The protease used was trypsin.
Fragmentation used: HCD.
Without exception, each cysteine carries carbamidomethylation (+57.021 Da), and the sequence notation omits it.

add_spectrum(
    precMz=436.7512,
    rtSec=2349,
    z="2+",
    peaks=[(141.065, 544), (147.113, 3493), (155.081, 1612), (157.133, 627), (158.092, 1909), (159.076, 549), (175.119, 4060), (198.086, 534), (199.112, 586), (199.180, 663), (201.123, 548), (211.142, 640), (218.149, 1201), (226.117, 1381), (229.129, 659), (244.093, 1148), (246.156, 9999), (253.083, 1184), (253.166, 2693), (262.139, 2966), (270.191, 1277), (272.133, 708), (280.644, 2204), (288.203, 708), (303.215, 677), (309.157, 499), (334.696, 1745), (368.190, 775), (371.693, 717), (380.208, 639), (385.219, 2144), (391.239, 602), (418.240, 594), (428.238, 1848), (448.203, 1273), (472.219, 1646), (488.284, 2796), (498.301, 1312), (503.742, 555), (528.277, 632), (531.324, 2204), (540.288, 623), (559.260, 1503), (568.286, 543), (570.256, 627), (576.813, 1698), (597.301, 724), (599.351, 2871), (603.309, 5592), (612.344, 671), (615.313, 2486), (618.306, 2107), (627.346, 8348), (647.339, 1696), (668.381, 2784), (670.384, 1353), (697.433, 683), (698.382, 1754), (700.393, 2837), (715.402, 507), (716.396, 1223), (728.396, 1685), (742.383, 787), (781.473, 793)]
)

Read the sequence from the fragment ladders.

For precursor m/z 436.7512 and charge 2+: neutral mass 871.488 Da.

y ladder (C-terminus first), start = water + proton (19.018):
y1 175.119: +156.101 = R
y2 246.156: +71.037 = A
y4 488.284: +242.128 = a gap that may be E + L/I, or K + N (this step gives no order)
y5 603.309: +115.025 = D
End of the y ladder to MH+: 269.19 = a gap that may be L/I + R (this step gives no order)

b fragments, read from the N-terminus, starting with one proton (1.007):
b2 270.191: +269.184 = a gap that may be L/I + R (this step gives no order)
b3 385.219: +115.028 = D
b4 498.301: +113.082 = L/I
b5 627.346: +129.045 = E
b6 698.382: +71.036 = A
Step from the final b ion to the whole peptide (MH+ - H2O): 156.10 = R

Together the steps give (269.184 Da)DLEAR, with each open stretch written as its mass. L is written for L/I.

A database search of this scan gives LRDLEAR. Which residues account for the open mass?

269.184 Da is LR, whose residues add up to 269.185.
Its calculated mass is 871.488 Da, and the precursor gives 871.488.

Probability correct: 0.99
Fragment assignments: 175.119 (y1), 246.156 (y2), 488.284 (y4), 603.309 (y5), 380.208 (y6²⁺), 270.191 (b2), 385.219 (b3), 498.301 (b4), 627.346 (b5), 698.382 (b6), 158.092 (y1-NH3), 229.129 (y2-NH3), 742.383 (y6-NH3), 371.693 (y6-NH3²⁺), 253.166 (b2-NH3), 368.190 (b3-NH3), 599.351 (a5), 670.384 (a6), 428.238 (precursor-NH3²⁺), 272.133 (int(RD))
Another precursor seems to contribute: GTGNAEIHLDRK, 3+, precursor 437.56. Ions: 147.113 (y1), 159.076 (b2), 303.215 (y2), 418.240 (y3), 531.324 (y4), 668.381 (y5), 781.473 (y6)